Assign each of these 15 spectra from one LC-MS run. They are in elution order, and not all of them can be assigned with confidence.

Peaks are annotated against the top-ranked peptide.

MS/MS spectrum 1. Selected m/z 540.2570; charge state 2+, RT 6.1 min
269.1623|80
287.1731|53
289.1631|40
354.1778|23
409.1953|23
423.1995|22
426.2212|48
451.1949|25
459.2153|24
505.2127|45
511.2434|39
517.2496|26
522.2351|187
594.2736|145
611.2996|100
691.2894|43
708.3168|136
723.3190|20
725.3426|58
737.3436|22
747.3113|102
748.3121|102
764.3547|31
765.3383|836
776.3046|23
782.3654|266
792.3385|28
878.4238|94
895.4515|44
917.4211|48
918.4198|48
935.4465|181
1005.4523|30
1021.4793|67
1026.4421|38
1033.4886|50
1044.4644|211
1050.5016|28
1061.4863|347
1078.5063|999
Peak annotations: none made
Candidate: unassigned

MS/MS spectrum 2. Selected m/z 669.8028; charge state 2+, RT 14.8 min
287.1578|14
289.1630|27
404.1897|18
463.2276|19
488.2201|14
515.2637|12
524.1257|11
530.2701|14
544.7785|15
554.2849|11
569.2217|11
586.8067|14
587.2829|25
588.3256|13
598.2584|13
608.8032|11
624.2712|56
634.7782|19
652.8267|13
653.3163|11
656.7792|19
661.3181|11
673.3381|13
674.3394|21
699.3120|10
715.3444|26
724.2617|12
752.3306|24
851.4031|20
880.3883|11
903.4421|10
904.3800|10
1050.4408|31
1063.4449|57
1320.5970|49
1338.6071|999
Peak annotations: [(289.1630, "y2 +NR"), (404.1897, "y3 +D"), (624.2712, "y5 +YG"), (752.3306, "y6 +Q"), (851.4031, "y7 +V"), (1063.4449, "y9 +D[Dehydrated]D"), (488.2201, "b4"), (587.2829, "b5 +V"), (715.3444, "b6 +Q"), (1050.4408, "b9 +YGD"), (1338.6071, "p")]
Candidate: FKD[Dehydrated]DVQYGDNR
Conf.: 0.45
Not ruled out: FKDD[Dehydrated]VQYGDNR - 0.45
Positional isomers that this scan does not fully resolve.
From protein: TonB dependent receptor (CCNA_03615, A0A0H3CDK2)
Organism: Caulobacter vibrioides

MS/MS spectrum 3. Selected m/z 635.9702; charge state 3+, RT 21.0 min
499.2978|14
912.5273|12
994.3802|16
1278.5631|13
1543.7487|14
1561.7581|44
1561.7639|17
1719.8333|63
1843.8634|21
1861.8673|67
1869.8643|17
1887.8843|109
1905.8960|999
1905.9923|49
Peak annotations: [(499.2978, "y4"), (912.5273, "y8"), (1561.7639, "y15"), (1719.8333, "y17 +SA"), (994.3802, "b11"), (1278.5631, "b14 +GVK"), (1543.7487, "y15-H2O"), (1905.8960, "p")]
Candidate: GESAPAVATGDGVKEPLNR, carrying a calcium ion in place of two protons (+37.947 Da) at an undetermined site
Conf.: 0.40
Not ruled out: none found

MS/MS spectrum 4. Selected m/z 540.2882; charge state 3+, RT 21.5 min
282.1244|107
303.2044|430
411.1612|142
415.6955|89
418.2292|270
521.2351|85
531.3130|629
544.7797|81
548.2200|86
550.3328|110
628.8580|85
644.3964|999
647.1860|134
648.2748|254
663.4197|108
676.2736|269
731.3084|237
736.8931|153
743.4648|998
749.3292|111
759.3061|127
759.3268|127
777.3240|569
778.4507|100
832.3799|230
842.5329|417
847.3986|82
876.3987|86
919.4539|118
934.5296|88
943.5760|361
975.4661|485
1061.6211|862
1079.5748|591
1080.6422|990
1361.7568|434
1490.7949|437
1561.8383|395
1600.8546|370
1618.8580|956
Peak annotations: [(303.2044, "y3 +GVK"), (418.2292, "y4 +D"), (531.3130, "y5 +I"), (644.3964, "y6 +L"), (743.4648, "y7 +V"), (842.5329, "y8 +V"), (943.5760, "y9 +T"), (1080.6422, "y10 +H"), (1361.7568, "y12 +SH[Carbamidomethyl]"), (1490.7949, "y13 +E"), (1561.8383, "y14 +A"), (676.2736, "b6"), (777.3240, "b7 +T"), (876.3987, "b8 +V"), (975.4661, "b9 +V"), (544.7797, "b10++ +L"), (628.8580, "y11-H2O++"), (736.8931, "y13-H2O++"), (759.3268, "b7-H2O"), (749.3292, "a7"), (1618.8580, "p"), (411.1612, "internal-ESH[Carbamidomethyl]"), (548.2200, "internal-ESH[Carbamidomethyl]H")]
Candidate: GAESH[Carbamidomethyl]HTVVLIDGVK
Conf.: 0.60
Not ruled out: GAE[Carbamidomethyl]SHHTVVLIDGVK - 0.05; GAESHH[Carbamidomethyl]TVVLIDGVK - 0.05
Positional isomers that this scan does not fully resolve.

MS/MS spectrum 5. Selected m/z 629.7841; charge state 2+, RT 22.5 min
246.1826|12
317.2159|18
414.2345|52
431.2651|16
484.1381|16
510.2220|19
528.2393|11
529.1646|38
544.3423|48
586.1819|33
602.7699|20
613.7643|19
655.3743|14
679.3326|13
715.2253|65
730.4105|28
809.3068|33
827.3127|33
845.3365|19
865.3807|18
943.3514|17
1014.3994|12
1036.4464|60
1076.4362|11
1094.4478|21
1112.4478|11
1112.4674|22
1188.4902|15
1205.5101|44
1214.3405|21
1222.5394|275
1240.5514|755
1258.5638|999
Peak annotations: [(246.1826, "y2 +VK"), (317.2159, "y3 +A"), (431.2651, "y4 +N"), (544.3423, "y5 +I"), (730.4105, "y7 +GE"), (529.1646, "b5"), (586.1819, "b6 +G"), (715.2253, "b7 +E"), (1112.4674, "b11"), (414.2345, "y4-NH3"), (655.3743, "y6-H2O"), (1036.4464, "y10-H2O"), (1094.4478, "b11-H2O"), (1258.5638, "p")]
Candidate: GFNGEGEINAVK, carrying an aluminium ion in place of three protons (+23.958 Da) at an undetermined site
Conf.: 0.90
Not ruled out: none found
From protein: TonB-dependent receptor (CCNA_01859, A0A0H3C8C8)
Organism: Caulobacter vibrioides

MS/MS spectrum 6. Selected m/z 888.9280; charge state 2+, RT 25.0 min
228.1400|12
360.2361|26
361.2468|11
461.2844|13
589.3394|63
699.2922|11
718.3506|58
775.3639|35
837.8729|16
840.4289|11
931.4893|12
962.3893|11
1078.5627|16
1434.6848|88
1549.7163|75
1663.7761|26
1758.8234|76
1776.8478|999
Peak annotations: [(360.2361, "y2 +K[Carbamidomethyl]R"), (461.2844, "y3 +T"), (589.3394, "y5 +GA"), (931.4893, "y8 +DNL"), (1078.5627, "y9 +F"), (1434.6848, "y13"), (1549.7163, "y14 +D"), (775.3639, "y14++"), (1663.7761, "y15 +N"), (699.2922, "b7"), (1776.8478, "p")]
Candidate: LNDPSGDFDNLGATK[Carbamidomethyl]R
Conf.: 0.75
Not ruled out: none found

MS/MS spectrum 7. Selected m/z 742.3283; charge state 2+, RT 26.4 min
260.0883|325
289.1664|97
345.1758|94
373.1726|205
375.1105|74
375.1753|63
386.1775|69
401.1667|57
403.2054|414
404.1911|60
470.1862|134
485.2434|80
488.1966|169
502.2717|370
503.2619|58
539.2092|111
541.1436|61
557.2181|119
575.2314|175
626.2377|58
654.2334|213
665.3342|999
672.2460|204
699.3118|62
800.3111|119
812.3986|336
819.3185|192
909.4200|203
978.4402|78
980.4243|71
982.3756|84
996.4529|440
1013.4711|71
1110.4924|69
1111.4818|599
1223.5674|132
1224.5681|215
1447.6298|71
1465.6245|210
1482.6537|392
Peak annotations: [(289.1664, "y2 +NR"), (403.2054, "y3 +N"), (502.2717, "y4 +V"), (665.3342, "y5 +Y"), (812.3986, "y6 +F"), (909.4200, "y7 +N[Ammonia-loss]"), (996.4529, "y8 +S"), (1111.4818, "y9 +D"), (1224.5681, "y10 +L"), (260.0883, "b3 +SGD"), (373.1726, "b4 +L"), (488.1966, "b5 +D"), (575.2314, "b6 +S"), (672.2460, "b7 +N[Ammonia-loss]"), (819.3185, "b8 +F"), (982.3756, "b9 +Y"), (386.1775, "y3-NH3"), (485.2434, "y4-NH3"), (978.4402, "y8-H2O"), (470.1862, "b5-H2O"), (557.2181, "b6-H2O"), (654.2334, "b7-H2O"), (345.1758, "a4"), (401.1667, "internal-GDLD")]
Candidate: SGDLDSN[Ammonia-loss]FYVNNR
Conf.: 0.90
Not ruled out: none found
From protein: TonB dependent receptor (CCNA_03615, A0A0H3CDK2)
Organism: Caulobacter vibrioides
Order taken from the database: S1-D3, N12-R13

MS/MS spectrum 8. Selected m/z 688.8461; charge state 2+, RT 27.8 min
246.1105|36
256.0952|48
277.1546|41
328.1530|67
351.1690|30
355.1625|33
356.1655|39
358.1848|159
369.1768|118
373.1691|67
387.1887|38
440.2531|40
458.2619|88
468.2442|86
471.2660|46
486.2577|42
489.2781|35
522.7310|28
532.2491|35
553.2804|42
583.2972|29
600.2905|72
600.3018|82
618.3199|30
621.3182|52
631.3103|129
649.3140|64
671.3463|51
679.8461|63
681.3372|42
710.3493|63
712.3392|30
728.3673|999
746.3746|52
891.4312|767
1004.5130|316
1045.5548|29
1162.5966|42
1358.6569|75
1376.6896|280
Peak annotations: none made
Candidate: none found

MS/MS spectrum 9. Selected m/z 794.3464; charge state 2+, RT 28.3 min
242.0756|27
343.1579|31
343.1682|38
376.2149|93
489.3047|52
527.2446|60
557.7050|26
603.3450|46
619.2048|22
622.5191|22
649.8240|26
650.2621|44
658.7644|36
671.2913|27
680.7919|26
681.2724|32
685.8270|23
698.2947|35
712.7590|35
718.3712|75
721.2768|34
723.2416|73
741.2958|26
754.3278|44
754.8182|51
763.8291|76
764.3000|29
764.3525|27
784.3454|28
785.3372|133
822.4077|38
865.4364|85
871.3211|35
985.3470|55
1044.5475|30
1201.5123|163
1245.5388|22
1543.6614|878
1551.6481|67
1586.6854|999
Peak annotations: [(376.2149, "y4"), (489.3047, "y5 +L"), (603.3450, "y6 +N"), (718.3712, "y7 +D"), (865.4364, "y8 +F"), (1245.5388, "y12"), (680.7919, "y13++ +D"), (343.1579, "b3 +LND"), (527.2446, "b5 +PS"), (723.2416, "b7 +GD[Cation:Al]"), (985.3470, "b9 +FD"), (785.3372, "p-H2O++")]
Candidate: LNDPSGDFDNLGATK, carrying an aluminium ion in place of three protons (+23.958 Da) at an undetermined site
Conf.: 0.90
Not ruled out: none found
From protein: TonB-dependent receptor (CCNA_01859, A0A0H3C8C8)
Organism: Caulobacter vibrioides

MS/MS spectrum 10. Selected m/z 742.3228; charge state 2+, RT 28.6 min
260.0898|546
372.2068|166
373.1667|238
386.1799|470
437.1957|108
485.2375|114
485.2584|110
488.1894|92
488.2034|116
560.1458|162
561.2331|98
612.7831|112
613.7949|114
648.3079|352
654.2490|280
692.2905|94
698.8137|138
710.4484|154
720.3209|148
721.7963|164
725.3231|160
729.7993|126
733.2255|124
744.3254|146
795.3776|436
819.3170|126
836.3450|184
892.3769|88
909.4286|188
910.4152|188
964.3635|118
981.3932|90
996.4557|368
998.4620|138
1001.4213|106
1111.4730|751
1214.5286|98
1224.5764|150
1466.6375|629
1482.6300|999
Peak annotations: [(386.1799, "y3 +NN[Ammonia-loss]R"), (485.2375, "y4 +V"), (648.3079, "y5 +Y"), (795.3776, "y6 +F"), (909.4286, "y7 +N"), (996.4557, "y8 +S"), (1111.4730, "y9 +D"), (1224.5764, "y10 +L"), (612.7831, "y10++"), (698.8137, "y12++ +GD"), (260.0898, "b3 +SGD"), (373.1667, "b4 +L"), (488.2034, "b5 +D"), (836.3450, "b8 +SNF"), (819.3170, "b8-NH3"), (981.3932, "b9-H2O")]
Candidate: SGDLDSNFYVNN[Ammonia-loss]R
Conf.: 0.35
Not ruled out: SGDLDSNFYVN[Ammonia-loss]NR - 0.35
Positional isomers that this scan does not fully resolve.

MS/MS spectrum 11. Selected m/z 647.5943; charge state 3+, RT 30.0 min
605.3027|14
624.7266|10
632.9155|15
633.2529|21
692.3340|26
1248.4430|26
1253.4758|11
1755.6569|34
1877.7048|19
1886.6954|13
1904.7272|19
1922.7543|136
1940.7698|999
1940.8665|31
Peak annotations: [(605.3027, "y5"), (692.3340, "y6 +S"), (1755.6569, "y15"), (1940.7698, "p")]
Candidate: GKNDFDGFNTDSPEFGR with a calcium ion in place of two protons (+37.947 Da) (unlocalised)
Conf.: 0.40
Not ruled out: none found

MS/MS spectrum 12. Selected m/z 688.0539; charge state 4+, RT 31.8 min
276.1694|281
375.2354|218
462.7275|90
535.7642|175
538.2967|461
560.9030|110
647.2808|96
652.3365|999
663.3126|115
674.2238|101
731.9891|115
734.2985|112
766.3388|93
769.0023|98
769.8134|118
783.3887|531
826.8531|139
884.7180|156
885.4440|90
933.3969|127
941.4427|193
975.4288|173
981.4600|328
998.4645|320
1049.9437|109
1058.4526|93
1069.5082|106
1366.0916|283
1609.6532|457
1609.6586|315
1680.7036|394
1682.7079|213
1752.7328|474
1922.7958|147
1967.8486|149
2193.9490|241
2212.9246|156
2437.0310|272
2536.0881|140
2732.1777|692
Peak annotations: [(276.1694, "y2 +TR"), (375.2354, "y3 +V"), (538.2967, "y4 +Y"), (652.3365, "y5 +N"), (783.3887, "y6 +M"), (941.4427, "y8 +GT"), (998.4645, "y9 +G"), (1069.5082, "y10 +A"), (2193.9490, "y22"), (1609.6586, "b16"), (1680.7036, "b17 +A"), (981.4600, "y9-NH3")]
Candidate: VDVNQGTTDVDSPTAAAAGGTMNYVTR and a calcium ion in place of two protons (+37.947 Da), position not fixed by the fragments
Conf.: 0.40
Not ruled out: none found

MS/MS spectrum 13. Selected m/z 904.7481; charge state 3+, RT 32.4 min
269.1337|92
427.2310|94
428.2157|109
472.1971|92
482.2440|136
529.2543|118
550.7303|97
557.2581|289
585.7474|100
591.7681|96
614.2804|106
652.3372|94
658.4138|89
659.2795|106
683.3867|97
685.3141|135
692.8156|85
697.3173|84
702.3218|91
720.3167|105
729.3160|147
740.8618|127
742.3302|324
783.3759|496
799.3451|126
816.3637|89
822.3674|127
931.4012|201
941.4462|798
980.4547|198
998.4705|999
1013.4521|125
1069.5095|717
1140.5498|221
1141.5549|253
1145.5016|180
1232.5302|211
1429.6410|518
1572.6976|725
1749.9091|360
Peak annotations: [(652.3372, "y5"), (783.3759, "y6 +M"), (941.4462, "y8 +GT"), (998.4705, "y9 +G"), (1069.5095, "y10 +A"), (1140.5498, "y11 +A"), (740.8618, "y15++"), (428.2157, "b4"), (557.2581, "b5 +Q[Deamidated]"), (614.2804, "b6 +G"), (816.3637, "b8 +TT"), (931.4012, "b9 +D"), (1145.5016, "b11 +VD"), (1232.5302, "b12 +S"), (1572.6976, "b16"), (980.4547, "y9-H2O"), (697.3173, "b7-H2O"), (799.3451, "b8-NH3"), (1013.4521, "b10-NH3"), (1141.5549, "y11 M+1")]
Candidate: VDVNQ[Deamidated]GTTDVDSPTAAAAGGTMNYVTR
Conf.: 0.85
Not ruled out: VDVN[Deamidated]QGTTDVDSPTAAAAGGTMNYVTR - 0.10
Positional isomers that this scan does not fully resolve.
From protein: TonB-dependent receptor (CCNA_00210, A0A0H3C4Q2)
Organism: Caulobacter vibrioides
Order taken from the database: V1-N4, V10-D11, P13-A16, G20-T21, N23-R27

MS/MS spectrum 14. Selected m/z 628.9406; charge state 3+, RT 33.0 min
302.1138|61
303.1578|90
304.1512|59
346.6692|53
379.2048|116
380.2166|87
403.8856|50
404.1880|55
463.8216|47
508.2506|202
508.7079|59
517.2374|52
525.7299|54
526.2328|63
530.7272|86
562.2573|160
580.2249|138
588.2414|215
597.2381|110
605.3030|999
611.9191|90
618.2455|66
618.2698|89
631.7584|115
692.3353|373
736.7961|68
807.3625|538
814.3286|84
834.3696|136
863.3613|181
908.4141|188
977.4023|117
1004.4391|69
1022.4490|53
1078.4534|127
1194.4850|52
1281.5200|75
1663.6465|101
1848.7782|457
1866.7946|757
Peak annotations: [(379.2048, "y3 +FGR"), (508.2506, "y4 +E"), (605.3030, "y5 +P"), (303.1578, "y5++"), (692.3353, "y6 +S"), (346.6692, "y6++"), (807.3625, "y7 +D"), (404.1880, "y7++"), (908.4141, "y8 +T"), (1022.4490, "y9 +N"), (562.2573, "b5"), (863.3613, "b8 +D[Dehydrated]GF"), (977.4023, "b9 +N"), (1078.4534, "b10 +T"), (597.2381, "b11++ +D"), (1004.4391, "y9-H2O"), (530.7272, "b10-H2O++"), (588.2414, "b11-H2O++"), (631.7584, "b12-H2O++"), (302.1138, "internal-FD[Dehydrated]G")]
Candidate: GKNDFD[Dehydrated]GFNTDSPEFGR
Conf.: 0.75
Not ruled out: GKND[Dehydrated]FDGFNTDSPEFGR - 0.10
Positional isomers that this scan does not fully resolve.
From protein: Vitamin B12 receptor (CCNA_01826, A0A0H3C7I0)
Organism: Caulobacter vibrioides

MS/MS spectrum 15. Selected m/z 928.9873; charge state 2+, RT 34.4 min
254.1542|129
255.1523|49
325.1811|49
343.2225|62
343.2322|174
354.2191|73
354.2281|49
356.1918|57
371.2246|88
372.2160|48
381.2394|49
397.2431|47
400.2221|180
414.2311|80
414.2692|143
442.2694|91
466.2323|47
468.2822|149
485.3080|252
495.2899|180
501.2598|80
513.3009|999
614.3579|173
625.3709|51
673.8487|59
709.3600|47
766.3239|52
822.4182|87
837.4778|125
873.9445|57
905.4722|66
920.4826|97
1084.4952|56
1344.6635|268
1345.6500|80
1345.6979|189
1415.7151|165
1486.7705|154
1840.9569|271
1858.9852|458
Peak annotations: [(501.2598, "y4"), (614.3579, "y5 +I"), (905.4722, "y8 +YGA"), (1344.6635, "y12"), (1415.7151, "y13 +A"), (1486.7705, "y14 +A"), (371.2246, "b4"), (442.2694, "b5 +A"), (513.3009, "b6 +A"), (837.4778, "b9 +PIN"), (254.1542, "b3-H2O"), (495.2899, "b6-H2O"), (343.2322, "a4"), (414.2692, "a5"), (485.3080, "a6"), (920.4826, "p-NH3++")]
Candidate: LTGVAAPINDYGAIQ[Deamidated]QPK
Conf.: 0.80
Not ruled out: LTGVAAPINDYGAIQQ[Deamidated]PK - 0.10
Positional isomers that this scan does not fully resolve.
From protein: TonB-dependent receptor (CCNA_01859, A0A0H3C8C8)
Organism: Caulobacter vibrioides

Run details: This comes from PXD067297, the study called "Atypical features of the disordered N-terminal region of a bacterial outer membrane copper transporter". Derived from Caulobacter vibrioides NA1000. Experimental condition: strain: NA1000; medium: PYE. Proteins were digested with trypsin. Note that the instrument was timsTOF Pro.